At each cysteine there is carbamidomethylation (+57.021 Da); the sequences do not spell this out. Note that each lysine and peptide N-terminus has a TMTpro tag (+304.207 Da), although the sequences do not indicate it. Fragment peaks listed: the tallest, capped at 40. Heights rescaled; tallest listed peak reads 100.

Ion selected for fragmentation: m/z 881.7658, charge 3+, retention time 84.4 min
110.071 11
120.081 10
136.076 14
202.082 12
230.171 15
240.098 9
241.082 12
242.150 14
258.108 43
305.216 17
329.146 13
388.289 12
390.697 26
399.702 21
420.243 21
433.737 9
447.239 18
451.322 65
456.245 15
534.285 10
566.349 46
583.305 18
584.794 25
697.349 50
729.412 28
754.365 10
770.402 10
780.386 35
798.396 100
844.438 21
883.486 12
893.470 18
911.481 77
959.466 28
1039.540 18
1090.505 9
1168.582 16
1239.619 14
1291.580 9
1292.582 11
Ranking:
1) DYNTLQEALSNMDDYDK | almost certain
Chemical formula: C101[13C]14H177N23[15N]4O41S; Bonds covered: 15 of 16; Species: Homo sapiens; Precursor neutral mass: 2642.276 Da; Residues whose order the peaks leave open: S10-N11
Fragment annotation:
451.322	y1
566.349	y2
729.412	y3
844.438	y4
959.466	y5
1090.505	y6
1291.580	y8
420.243	b1
583.305	b2
697.349	b3
798.396	b4
911.481	b5
1039.540	b6
1168.582	b7
1239.619	b8
780.386	b4-H2O
893.470	b5-H2O
770.402	a4
883.486	a5
202.082	int. SN
240.098	int. QE-H2O
242.150	int. LQ
258.108	int. QE
329.146	int. QEA
136.076	immonium Y
305.216	tag ion
1292.582	y8 M+1

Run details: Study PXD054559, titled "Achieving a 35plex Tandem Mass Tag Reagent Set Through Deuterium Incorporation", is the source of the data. Organism: Homo sapiens. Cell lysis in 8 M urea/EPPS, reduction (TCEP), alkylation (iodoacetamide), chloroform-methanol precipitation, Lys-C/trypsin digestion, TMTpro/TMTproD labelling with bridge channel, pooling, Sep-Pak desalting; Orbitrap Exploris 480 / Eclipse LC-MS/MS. Conditions of this sample: material: cells. Proteins were digested with trypsin. Fragmentation was carried out by HCD.